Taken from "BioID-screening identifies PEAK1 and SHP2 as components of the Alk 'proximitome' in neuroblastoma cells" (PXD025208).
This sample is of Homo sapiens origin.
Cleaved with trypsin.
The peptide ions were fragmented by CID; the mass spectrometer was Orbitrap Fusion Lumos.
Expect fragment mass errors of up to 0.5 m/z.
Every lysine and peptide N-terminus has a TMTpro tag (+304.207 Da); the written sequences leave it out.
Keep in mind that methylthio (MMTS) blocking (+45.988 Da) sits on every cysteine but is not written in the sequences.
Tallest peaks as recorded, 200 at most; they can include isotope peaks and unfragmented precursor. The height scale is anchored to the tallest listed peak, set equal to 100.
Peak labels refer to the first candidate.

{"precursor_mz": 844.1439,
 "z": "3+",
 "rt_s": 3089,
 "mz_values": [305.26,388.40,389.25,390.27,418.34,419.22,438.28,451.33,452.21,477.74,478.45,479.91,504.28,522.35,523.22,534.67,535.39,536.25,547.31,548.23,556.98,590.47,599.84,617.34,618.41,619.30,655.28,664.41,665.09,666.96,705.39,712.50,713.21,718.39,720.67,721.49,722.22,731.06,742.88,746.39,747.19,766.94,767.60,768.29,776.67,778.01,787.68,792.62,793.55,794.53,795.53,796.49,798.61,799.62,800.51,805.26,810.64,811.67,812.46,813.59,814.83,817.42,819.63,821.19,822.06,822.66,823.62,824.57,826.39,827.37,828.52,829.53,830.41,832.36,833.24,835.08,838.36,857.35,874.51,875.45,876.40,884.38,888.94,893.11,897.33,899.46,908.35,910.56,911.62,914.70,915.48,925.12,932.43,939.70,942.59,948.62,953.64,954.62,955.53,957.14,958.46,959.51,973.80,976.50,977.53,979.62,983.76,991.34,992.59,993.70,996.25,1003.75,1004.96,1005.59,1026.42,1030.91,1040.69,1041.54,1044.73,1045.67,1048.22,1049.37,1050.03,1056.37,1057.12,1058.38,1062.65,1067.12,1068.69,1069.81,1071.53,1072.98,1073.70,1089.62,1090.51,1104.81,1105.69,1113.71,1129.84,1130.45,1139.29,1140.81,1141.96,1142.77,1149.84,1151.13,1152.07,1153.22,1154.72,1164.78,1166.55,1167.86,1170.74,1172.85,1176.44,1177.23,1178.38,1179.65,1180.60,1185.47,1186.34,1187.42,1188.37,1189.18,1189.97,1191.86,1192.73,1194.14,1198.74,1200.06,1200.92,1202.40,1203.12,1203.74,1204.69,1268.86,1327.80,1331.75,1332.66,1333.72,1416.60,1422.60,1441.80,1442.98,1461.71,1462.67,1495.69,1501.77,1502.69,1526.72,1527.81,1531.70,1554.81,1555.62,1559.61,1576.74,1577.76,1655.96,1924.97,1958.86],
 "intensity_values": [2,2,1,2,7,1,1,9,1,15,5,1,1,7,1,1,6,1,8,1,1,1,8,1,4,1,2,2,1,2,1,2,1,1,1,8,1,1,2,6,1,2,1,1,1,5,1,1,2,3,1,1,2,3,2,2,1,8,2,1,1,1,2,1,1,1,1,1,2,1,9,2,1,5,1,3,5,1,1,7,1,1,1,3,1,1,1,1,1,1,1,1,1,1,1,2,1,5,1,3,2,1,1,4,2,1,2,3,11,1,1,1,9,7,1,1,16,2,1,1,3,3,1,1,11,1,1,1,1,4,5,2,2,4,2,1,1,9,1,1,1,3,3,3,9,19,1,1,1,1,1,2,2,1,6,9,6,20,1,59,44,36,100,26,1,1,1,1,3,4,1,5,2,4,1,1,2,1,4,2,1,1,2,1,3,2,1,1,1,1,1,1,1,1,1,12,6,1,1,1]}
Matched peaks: 451.33 is y1, 522.35 is y2, 954.62 is y3, 477.74 is y3++, 1069.81 is y4, 535.39 is y4++, 1198.74 is y5, 599.84 is y5++, 664.41 is y6++, 1441.80 is y7, 721.49 is y7++, 778.01 is y8++, 828.52 is y9++, 893.11 is y10++, 957.14 is y11++, 992.59 is y12++, 1057.12 is y13++, 418.34 is b1, 547.31 is b2, 618.41 is b3, 746.39 is b4, 875.45 is b5, 976.50 is b6, 1089.62 is b7, 1203.74 is b8, 1332.66 is b9, 1461.71 is b10, 1576.74 is b11, 1004.96 is b12++, 1040.69 is b13++, 819.63 is y9-H2O++, 1048.22 is y13-H2O++, 1071.53 is b7-H2O, 390.27 is a1, 419.22 is b1 13C, 452.21 is y1 13C, 523.22 is y2 13C, 548.23 is b2 13C, 619.30 is b3 13C, 876.40 is b5 13C, 955.53 is y3 13C, 977.53 is b6 13C, 1090.51 is b7 13C, 1204.69 is b8 13C, 1333.72 is b9 13C, 1442.98 is y7 13C, 1462.67 is b10 13C, 1577.76 is b11 13C
Putative IDs:
1. LEAQETLNEEDKAK (confidence 99%)
Mods: only the fixed ones
Elemental formula: C91[13C]21H187N21[15N]6O37
Precursor mass error: -0.4 ppm
Explained intensity: 31%
Backbone bonds with an ion: 13 of 13
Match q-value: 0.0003
Stretches of unproven order: none